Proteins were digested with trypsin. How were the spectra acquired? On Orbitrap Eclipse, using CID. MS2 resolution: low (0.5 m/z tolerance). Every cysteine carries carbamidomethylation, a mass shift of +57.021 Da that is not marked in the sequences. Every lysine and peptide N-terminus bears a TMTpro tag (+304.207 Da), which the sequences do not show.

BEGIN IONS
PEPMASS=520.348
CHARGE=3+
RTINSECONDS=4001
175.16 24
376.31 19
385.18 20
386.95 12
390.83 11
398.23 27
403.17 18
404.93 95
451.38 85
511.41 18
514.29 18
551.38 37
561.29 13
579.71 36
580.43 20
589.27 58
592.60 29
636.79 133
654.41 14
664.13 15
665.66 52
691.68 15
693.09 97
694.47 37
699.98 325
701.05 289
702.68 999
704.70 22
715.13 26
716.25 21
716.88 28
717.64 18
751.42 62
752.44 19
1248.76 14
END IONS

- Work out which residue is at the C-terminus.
  Arginine, written R.

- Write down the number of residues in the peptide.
  Residue count: 9.

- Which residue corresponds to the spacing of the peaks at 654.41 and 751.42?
  The gap is 97.01, which matches proline (P), residue mass 97.05.

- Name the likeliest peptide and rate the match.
  AKPPVGLLR
Confidence: almost certain
Other possibilities: nothing close

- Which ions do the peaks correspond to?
  y1 = 175.16, b1 = 376.31, b2^2 = 404.93, b5^2 = 551.38, b6^2 = 579.71, y8^2 = 592.60, b7^2 = 636.79, y6 = 654.41, b8^2 = 693.09, y7 = 751.42, y7 M+1 = 752.44

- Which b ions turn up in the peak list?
  b1, b2, b5, b6, b7 and b8.

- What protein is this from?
  Pyrethroid hydrolase Ces2a (Ces2a, Q8QZR3), residues 64 to 72.